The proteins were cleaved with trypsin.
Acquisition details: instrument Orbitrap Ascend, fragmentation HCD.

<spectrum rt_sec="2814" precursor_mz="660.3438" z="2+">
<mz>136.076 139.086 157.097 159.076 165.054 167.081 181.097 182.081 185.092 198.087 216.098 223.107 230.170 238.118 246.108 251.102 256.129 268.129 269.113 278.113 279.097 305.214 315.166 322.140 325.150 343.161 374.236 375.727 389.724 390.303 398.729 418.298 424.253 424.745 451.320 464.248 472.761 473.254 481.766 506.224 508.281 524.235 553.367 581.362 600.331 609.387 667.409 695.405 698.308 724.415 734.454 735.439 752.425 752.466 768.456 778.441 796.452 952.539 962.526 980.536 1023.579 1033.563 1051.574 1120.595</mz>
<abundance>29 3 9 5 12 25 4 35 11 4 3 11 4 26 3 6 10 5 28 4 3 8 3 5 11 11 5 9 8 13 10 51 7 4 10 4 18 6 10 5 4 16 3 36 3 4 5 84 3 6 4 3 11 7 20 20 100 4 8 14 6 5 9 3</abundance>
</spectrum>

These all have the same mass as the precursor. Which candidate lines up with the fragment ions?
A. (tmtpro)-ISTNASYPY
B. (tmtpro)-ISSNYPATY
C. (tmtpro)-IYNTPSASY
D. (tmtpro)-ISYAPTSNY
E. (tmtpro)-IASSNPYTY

C, which is (tmtpro)-IYNTPSASY.

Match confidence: 99%
Peak annotations:
imm. Y 136.076
internal PS-CO 157.097
internal SA 159.076
internal PS-H2O 167.081
y1 182.081
internal PS 185.092
internal NT-H2O 198.087
internal NT 216.098
internal PSA-H2O 238.118
internal SAS 246.108
y2-H2O 251.102
internal PSA 256.129
y2 269.113
internal YN 278.113
whole tag 305.214
y3-H2O 322.140
internal PSAS 343.161
a1 390.303
b1 418.298
y5-H2O 506.224
y5 524.235
a2 553.367
b2 581.362
a3 667.409
b3 695.405
a4 768.456
b4-H2O 778.441
b4 796.452
a6 952.539
b6-H2O 962.526
b6 980.536
a7 1023.579
b7-H2O 1033.563
b7 1051.574
b8-H2O 1120.595